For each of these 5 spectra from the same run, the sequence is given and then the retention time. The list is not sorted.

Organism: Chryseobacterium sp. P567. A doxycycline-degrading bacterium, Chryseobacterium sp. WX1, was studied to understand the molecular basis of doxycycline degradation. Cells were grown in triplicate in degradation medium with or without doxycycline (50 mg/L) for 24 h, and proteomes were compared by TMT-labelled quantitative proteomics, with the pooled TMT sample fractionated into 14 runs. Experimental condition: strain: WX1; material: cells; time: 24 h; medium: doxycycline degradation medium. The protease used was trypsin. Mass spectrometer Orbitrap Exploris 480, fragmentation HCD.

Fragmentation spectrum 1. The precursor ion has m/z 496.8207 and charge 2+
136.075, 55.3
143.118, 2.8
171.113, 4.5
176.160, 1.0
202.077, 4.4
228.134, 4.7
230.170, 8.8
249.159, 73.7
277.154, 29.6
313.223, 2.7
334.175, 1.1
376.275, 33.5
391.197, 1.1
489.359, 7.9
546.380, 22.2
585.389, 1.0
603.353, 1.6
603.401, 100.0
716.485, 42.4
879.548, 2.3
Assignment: LYIGGIK(+229.16) (firm)
Peak assignments:
136.08  Imm-Y
143.12  IG-CO internal
171.11  IG internal
228.13  IGG internal
230.17  intact tag
249.16  a2+
277.15  b2+
334.18  YIG internal
376.28  y1+
391.20  YIGG internal
489.36  y2+
546.38  y3+
585.39  y4-H2O+
603.40  y4+
716.49  y5+
879.55  y6+
Elution time: 28.3 minutes

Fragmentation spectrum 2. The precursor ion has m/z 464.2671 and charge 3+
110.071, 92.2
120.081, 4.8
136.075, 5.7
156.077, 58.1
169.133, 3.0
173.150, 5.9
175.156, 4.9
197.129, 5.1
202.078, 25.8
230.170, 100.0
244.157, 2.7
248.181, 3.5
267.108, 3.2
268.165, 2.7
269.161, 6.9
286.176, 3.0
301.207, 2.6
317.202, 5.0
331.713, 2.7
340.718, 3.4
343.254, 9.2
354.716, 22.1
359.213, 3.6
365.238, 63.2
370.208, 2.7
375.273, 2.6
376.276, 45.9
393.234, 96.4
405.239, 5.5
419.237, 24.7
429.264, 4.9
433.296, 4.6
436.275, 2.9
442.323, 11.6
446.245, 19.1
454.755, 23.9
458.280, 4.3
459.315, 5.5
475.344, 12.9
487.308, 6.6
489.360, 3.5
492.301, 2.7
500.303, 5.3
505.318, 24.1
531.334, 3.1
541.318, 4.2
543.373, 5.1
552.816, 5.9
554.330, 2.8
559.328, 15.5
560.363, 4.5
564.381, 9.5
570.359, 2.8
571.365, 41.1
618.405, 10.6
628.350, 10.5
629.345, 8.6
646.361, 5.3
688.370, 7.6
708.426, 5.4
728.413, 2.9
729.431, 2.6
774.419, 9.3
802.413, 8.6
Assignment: (+229.16)-LVEHEALTLH (firm)
Peak assignments:
110.07  Imm-H
156.08  y1+
230.17  intact tag
268.17  ALT-H2O internal
269.16  y2+
286.18  ALT internal
343.25  b1+
354.72  b4++
370.21  y3+
419.24  b5++
442.32  b2+
454.76  b6++
543.37  a3+
552.82  b8-H2O++
554.33  y5+
571.37  b3+
708.43  b4+
802.41  y7-H2O+
Elution time: 26.1 minutes

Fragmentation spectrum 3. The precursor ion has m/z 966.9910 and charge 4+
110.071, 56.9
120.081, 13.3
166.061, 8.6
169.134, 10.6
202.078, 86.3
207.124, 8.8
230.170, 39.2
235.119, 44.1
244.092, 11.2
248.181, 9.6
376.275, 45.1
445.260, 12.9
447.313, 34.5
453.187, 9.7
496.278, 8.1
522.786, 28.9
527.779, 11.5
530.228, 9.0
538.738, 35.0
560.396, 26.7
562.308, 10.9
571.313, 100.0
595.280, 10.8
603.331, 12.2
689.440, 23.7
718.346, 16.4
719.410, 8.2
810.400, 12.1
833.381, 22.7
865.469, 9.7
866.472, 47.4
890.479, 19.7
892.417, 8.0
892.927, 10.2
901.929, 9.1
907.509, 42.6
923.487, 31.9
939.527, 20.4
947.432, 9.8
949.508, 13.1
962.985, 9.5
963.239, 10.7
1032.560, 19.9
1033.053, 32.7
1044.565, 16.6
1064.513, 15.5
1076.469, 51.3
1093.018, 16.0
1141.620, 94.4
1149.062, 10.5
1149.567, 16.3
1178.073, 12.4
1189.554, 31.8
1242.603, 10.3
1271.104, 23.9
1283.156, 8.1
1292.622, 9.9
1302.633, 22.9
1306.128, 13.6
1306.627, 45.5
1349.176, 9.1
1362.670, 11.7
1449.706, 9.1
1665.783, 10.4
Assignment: (+229.16)-SGASADDNEIIFQSHPVEGLGEGAIPHW(+31.99)ELAK(+229.16) (good)
Peak assignments:
110.07  Imm-H
120.08  Imm-F
207.12  HP-CO internal
230.17  intact tag
235.12  HP internal
244.09  NE internal
376.28  y1+
445.26  b3+
447.31  y2+
453.19  PHW(+31.99) internal
496.28  PVEGL internal
522.79  y6++
560.40  y3+
562.31  y7-H2O++
571.31  y7++
603.33  b5+
689.44  y4+
833.38  b7+
890.48  y5-NH3+
907.51  y5+
947.43  b8+
1032.56  y17++
1033.05  y17++ isotope
1044.57  y6+
1076.47  b9+
1141.62  y7+
1149.06  b20++
1149.57  b20++ isotope
1189.55  b10+
1302.63  b11+
1306.13  b24++
1362.67  b25++
1449.71  b12+
Elution time: 37.4 minutes

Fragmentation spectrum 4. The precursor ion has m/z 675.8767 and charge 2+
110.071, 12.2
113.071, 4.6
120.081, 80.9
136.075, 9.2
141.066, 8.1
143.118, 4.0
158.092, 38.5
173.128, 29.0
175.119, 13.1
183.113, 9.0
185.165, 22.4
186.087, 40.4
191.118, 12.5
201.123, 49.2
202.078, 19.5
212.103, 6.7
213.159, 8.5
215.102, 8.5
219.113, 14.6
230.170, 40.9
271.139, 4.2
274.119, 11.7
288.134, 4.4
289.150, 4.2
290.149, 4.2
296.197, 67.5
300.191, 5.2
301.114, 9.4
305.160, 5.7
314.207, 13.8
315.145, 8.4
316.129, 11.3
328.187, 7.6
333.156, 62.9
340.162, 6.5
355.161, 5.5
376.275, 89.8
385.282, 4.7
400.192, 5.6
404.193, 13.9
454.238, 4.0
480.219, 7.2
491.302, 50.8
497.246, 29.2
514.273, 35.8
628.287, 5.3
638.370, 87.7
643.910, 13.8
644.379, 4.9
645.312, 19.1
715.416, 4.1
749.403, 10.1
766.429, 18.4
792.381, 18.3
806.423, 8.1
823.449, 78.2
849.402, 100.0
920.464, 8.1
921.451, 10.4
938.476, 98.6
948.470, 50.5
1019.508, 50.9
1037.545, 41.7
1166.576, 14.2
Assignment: LSIVDGQFDK(+229.16) (firm)
Peak assignments:
120.08  Imm-F
158.09  GQ-CO internal
173.13  a2+
183.11  b2-H2O+
185.17  IV-CO internal
186.09  GQ internal
201.12  b2+
213.16  IV internal
215.10  VD internal
230.17  intact tag
296.20  b3-H2O+
300.19  SIV internal
301.11  DGQ internal
314.21  b3+
328.19  IVD internal
333.16  GQF internal
376.28  y1+
491.30  y2+
638.37  y3+
749.40  y4-NH3+
766.43  y4+
806.42  y5-NH3+
823.45  y5+
920.46  y6-H2O+
921.45  y6-NH3+
938.48  y6+
1037.55  y7+
Elution time: 30.4 minutes

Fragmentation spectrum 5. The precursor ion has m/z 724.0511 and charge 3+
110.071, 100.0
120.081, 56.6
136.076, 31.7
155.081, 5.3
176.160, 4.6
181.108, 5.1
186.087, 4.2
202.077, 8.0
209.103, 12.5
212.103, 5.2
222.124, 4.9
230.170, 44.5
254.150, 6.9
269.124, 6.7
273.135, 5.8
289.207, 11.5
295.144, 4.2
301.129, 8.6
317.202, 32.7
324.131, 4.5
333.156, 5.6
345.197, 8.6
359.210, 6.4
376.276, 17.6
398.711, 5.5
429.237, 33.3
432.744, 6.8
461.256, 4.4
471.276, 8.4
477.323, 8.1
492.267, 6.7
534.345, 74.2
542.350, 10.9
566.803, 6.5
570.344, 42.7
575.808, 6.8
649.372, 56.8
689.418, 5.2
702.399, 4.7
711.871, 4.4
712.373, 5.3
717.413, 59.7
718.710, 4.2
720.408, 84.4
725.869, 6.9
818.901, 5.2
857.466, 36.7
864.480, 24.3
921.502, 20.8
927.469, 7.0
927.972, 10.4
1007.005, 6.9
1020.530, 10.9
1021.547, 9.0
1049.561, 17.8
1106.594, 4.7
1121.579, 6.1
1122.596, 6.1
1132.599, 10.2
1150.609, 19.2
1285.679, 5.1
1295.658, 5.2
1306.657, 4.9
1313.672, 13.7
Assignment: (+229.16)-SPGVFFGQTYHAN(+0.98)GTK(+229.16) (firm)
Peak assignments:
110.07  Imm-H
120.08  Imm-F
136.08  Imm-Y
155.08  PG internal
181.11  HA-CO internal
186.09  GQ internal
209.10  HA internal
230.17  intact tag
254.15  PGV internal
273.14  YH-CO internal
289.21  a1+
295.14  FF internal
301.13  YH internal
317.20  b1+
324.13  HAN(+0.98) internal
333.16  FGQ internal
376.28  y1+
429.24  y6++
471.28  b3+
477.32  y2+
534.35  y3+
542.35  a4+
570.34  b4+
649.37  y4+
689.42  a5+
702.40  y5-H2O+
717.41  b5+
720.41  y5+
725.87  b11++
818.90  b13++
857.47  y6+
864.48  b6+
921.50  b7+
927.47  y15++
927.97  y15++ isotope
1020.53  y7+
1049.56  b8+
1121.58  y8+
1132.60  b9-H2O+
1150.61  b9+
1285.68  a10+
1295.66  b10-H2O+
1306.66  y10+
1313.67  b10+
Elution time: 31.1 minutes